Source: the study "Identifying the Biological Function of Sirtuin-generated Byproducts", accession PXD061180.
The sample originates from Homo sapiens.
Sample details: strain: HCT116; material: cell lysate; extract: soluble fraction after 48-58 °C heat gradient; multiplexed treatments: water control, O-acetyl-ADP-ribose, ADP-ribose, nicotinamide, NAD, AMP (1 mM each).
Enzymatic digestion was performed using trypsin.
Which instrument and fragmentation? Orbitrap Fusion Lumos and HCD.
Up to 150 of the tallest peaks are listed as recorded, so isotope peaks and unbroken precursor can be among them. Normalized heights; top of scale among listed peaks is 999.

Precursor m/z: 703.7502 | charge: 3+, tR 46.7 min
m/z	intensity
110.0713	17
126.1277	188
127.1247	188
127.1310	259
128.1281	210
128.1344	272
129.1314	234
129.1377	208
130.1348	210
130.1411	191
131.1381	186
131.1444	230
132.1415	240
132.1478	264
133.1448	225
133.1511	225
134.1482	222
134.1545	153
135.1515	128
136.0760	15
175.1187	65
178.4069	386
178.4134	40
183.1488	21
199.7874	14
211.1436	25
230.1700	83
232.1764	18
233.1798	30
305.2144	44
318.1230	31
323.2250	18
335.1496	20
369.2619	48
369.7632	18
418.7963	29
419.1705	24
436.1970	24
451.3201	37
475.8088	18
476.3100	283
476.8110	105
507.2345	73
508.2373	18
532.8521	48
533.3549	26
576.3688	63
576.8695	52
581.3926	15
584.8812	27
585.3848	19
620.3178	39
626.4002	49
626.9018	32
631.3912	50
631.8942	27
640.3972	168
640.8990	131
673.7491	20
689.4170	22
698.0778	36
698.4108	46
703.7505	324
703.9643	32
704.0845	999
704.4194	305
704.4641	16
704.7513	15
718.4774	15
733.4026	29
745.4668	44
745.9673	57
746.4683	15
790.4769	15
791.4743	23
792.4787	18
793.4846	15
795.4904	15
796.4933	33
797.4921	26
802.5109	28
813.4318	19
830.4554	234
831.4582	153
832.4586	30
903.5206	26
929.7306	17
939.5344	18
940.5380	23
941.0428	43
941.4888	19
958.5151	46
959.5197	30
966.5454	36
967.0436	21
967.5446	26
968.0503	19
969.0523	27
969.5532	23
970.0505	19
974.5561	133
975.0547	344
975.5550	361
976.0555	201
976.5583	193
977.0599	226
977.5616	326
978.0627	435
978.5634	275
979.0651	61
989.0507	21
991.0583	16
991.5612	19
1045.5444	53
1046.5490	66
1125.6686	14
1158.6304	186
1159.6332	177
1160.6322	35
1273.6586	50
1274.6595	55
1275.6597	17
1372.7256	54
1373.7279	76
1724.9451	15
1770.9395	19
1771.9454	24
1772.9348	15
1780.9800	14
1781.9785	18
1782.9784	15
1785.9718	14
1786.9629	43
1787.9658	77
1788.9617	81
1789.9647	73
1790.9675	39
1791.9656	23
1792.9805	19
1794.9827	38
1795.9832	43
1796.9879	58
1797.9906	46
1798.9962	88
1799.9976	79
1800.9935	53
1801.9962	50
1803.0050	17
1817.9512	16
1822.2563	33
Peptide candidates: {"(tmtpro)-K(tmtpro)VDLSQPLIATC(cam)R": "99%"}
Chemical formula: C80[13C]14H163N21[15N]4O26S | Theoretical neutral mass: 2108.2273 Da | Explained intensity: 53% | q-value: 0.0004 | From protein: Thiosulfate sulfurtransferase (TST, Q16762) | Position in protein: 237-249 | Species: Homo sapiens | Observed mass: 2108.229 Da
Annotated peaks: y1+ (175.1187), y2+ (335.1496), y3+ (436.1970), y4+ (507.2345), y5+ (620.3178), y6+ (733.4026), y7+ (830.4554), y8+ (958.5151), y9+ (1045.5444), y10+ (1158.6304), y11+ (1273.6586), y12+ (1372.7256), b1++ (369.2619), b2++ (418.7963), b3++ (476.3100), b4++ (532.8521), b5++ (576.3688), b6++ (640.3972), b8++ (745.4668), y2-NH3+ (318.1230), y3-NH3+ (419.1705), y7-NH3+ (813.4318), y8-NH3+ (941.4888), b6-H2O++ (631.3912), parent-NH3+++ (698.0778), parent+++ (703.7505), intact tag (305.2144), reporter (126.1277), reporter (127.1247), reporter (127.1310), reporter (128.1281), reporter (128.1344), reporter (129.1314), reporter (129.1377), reporter (130.1348), reporter (130.1411), reporter (131.1381), reporter (131.1444), reporter (132.1415), reporter (132.1478), reporter (133.1448), reporter (133.1511), reporter (134.1482), reporter (134.1545), reporter (135.1515), b1++ isotope (369.7632), b3++ isotope (476.8110), y4+ isotope (508.2373), b4++ isotope (533.3549), b5++ isotope (576.8695), b6-H2O++ isotope (631.8942), b6++ isotope (640.8990), parent-NH3+++ isotope (698.4108), b8++ isotope (745.9673), b8++ 2nd isotope (746.4683), y7+ isotope (831.4582), y7+ 2nd isotope (832.4586), y8+ isotope (959.5197), y9+ isotope (1046.5490), y10+ isotope (1159.6332), y10+ 2nd isotope (1160.6322), y11+ isotope (1274.6595), y11+ 2nd isotope (1275.6597), y12+ isotope (1373.7279)